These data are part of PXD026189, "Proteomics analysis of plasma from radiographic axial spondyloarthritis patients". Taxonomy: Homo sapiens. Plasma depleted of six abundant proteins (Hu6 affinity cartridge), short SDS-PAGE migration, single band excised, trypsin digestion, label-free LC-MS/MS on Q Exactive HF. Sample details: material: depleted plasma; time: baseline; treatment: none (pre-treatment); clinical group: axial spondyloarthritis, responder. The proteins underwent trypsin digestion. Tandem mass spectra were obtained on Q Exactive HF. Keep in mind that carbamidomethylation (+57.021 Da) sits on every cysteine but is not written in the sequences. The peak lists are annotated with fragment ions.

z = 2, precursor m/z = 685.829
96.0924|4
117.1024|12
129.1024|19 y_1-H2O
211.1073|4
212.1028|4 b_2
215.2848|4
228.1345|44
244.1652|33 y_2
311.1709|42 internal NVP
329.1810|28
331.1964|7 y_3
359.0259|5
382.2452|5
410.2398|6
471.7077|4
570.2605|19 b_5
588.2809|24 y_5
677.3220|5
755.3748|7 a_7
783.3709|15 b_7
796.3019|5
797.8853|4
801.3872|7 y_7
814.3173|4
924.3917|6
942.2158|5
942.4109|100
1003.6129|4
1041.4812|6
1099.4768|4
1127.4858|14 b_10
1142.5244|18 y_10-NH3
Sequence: NPSRN[+0.9840]NVPCSPK 0.85
Mods: deamidation on N5 | Molecular formula: C55H91N19O20S | Bond coverage: 5 of 11 | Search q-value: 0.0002 | Order not shown by the fragments: N1-P2, S3-N5, N6-V7, P8-C9, P11-K12